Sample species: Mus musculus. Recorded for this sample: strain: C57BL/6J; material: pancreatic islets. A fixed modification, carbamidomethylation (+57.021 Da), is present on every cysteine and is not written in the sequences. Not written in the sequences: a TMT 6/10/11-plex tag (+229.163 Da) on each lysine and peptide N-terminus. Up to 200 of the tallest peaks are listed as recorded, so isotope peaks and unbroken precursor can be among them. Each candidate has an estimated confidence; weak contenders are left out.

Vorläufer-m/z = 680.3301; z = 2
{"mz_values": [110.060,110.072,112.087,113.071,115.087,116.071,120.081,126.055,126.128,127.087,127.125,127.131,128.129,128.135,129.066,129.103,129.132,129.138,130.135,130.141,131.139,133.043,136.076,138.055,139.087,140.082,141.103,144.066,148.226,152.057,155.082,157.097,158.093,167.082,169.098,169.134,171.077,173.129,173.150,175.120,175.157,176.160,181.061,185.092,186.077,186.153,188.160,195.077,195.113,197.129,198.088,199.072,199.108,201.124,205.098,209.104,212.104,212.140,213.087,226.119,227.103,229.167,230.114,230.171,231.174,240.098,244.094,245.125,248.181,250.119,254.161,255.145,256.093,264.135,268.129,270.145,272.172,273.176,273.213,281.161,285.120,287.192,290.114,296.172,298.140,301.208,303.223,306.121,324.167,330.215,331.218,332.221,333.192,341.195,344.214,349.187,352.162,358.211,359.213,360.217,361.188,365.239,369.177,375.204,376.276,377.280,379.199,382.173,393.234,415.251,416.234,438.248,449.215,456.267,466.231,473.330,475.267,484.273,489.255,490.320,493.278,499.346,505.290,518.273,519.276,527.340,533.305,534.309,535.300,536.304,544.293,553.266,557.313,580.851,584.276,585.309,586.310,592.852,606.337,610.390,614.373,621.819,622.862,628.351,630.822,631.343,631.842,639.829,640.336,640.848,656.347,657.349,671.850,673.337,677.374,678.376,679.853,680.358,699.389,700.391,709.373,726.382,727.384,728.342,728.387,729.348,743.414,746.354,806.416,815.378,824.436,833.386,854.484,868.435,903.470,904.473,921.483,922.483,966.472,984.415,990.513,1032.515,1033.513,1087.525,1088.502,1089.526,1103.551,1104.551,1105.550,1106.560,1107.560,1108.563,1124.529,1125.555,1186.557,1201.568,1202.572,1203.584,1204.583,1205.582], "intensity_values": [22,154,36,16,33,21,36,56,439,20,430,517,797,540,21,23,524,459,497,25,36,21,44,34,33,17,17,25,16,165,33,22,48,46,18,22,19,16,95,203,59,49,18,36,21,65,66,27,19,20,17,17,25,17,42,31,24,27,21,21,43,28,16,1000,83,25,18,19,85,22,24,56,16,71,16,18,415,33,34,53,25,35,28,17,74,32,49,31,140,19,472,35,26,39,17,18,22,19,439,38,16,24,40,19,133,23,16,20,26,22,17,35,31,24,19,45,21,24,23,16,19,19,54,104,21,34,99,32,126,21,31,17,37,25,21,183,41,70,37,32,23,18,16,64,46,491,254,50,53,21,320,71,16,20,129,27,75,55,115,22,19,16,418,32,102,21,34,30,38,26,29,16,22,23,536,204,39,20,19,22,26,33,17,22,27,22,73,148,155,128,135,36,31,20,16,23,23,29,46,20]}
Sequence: EPEAAPPS[+79.9663]PR [99%]
Modified residues: phosphorylation on S8; Molecular formula: C53[13C]4H92N14[15N]O21P; Intensity explained: 63%; Protein's organism: Mus musculus; Neutral mass: 1358.646 Da; Order not fixed by the main ion series: none
Peak assignments:
175.120 → y1
272.172 → y2
359.213 → b1
456.267 → b2
585.309 → b3
656.347 → b4
727.384 → b5
824.436 → b6
921.483 → b7
158.093 → y1-NH3
254.161 → y2-H2O
255.145 → y2-NH3
341.195 → y3-H3PO4
535.300 → y5-H3PO4
606.337 → y6-H3PO4
677.374 → y7-H3PO4
984.415 → y9-NH3
709.373 → b5-H2O
990.513 → b8-H3PO4
331.218 → a1
557.313 → a3
628.351 → a4
699.389 → a5
631.343 → precursor-H3PO4^2
141.103 → int AP-CO
169.098 → int AP
195.113 → int PP
199.108 → int PE-CO
227.103 → int PE
298.140 → int PEA
369.177 → int PEAA
466.231 → int PEAAP
112.087 → imm(R-NH3)
230.171 → tag ion
126.128 → reporter
127.125 → reporter
127.131 → reporter
128.129 → reporter
128.135 → reporter
129.132 → reporter
129.138 → reporter
130.135 → reporter
130.141 → reporter
131.139 → reporter
231.174 → tag ion M+1
273.176 → y2 M+1
332.221 → a1 M+1
360.217 → b1 M+1
536.304 → y5-H3PO4 M+1
586.310 → b3 M+1
631.842 → precursor-H3PO4^2 M+1
657.349 → b4 M+1
678.376 → y7-H3PO4 M+1
700.391 → a5 M+1
728.387 → b5 M+1
922.483 → b7 M+1